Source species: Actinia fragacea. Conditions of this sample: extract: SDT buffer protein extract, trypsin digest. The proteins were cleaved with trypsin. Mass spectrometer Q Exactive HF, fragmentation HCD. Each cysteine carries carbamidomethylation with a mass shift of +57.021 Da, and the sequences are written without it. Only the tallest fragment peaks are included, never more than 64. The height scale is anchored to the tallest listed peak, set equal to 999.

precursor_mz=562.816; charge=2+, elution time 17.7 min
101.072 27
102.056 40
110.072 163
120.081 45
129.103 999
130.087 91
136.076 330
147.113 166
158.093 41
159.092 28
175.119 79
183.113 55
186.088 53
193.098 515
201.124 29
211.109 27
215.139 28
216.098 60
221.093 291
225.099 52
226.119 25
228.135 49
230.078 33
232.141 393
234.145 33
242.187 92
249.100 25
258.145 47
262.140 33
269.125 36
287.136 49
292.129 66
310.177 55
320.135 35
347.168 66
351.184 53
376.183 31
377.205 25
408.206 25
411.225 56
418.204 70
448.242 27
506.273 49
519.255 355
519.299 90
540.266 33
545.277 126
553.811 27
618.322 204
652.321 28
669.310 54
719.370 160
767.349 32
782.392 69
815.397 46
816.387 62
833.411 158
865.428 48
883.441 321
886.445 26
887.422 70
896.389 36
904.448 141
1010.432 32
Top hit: LKTLEETYK
Estimated confidence: 99%
Mods: none
Intensity explained: 37%
Bond coverage: 8 of 8
Protein: Major antigen-like (LOC116302485, A0A6P8ILG1)
Residues the ladder does not order: none
Marked peaks: {"129.103": "y1-H2O", "136.076": "immonium Y", "883.441": "y7", "147.113": "y1", "242.187": "b2", "130.087": "y1-NH3", "782.392": "y6", "411.225": "y3", "310.177": "y2", "669.310": "y5", "506.273": "y8(2+)", "865.428": "y7-H2O", "102.056": "immonium E", "540.266": "y4", "553.811": "parent-H2O(2+)"}